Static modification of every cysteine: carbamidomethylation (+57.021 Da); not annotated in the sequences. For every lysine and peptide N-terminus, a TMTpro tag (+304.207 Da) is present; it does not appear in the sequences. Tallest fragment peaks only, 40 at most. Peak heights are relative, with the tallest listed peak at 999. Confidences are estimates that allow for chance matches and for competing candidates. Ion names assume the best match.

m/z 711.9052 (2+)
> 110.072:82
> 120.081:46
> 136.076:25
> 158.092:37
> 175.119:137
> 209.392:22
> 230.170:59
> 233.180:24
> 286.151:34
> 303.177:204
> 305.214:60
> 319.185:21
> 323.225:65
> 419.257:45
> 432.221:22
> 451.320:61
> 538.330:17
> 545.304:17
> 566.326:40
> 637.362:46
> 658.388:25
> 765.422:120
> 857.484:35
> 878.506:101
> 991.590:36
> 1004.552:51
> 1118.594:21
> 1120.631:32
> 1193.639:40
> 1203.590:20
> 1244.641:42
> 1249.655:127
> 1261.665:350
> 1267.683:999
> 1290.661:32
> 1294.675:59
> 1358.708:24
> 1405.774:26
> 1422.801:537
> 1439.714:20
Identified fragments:
1422.801	prec
303.177	y2
175.119	y1
765.422	b4
878.506	b5
305.214	whole tag
1004.552	y8
120.081	Imm-F
637.362	b3
419.257	b1
566.326	b2
158.092	y1-NH3
991.590	b6
857.484	y7
286.151	y2-NH3
1120.631	b7
658.388	y5
432.221	y3
545.304	y4
538.330	a2
Peptide: NFAQLIEQR (confidence 99%)
Mods: only the fixed ones
Elemental formula: C57[13C]7H104N16[15N]2O18
Monoisotopic mass: 1421.7952 Da
Precursor error: +0.5 ppm
Share of listed intensity explained: 44%
Bonds covered: 8 of 8
Source protein: Lysophosphatidic acid phosphatase type 6 (ACP6, A0A9F2NWB8)
Residues: 266-274
Precursor neutral mass: 1421.796 Da

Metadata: Source organism: Python bivittatus. Sample details: material: heart ventricle tissue; mixed: pooled feeding timepoints (TMT multiplex). Protease used: trypsin. The mass spectrometer used for acquisition was Q Exactive HF-X. Fragment peaks have been charge-reduced to 1+ wherever their charge could be determined.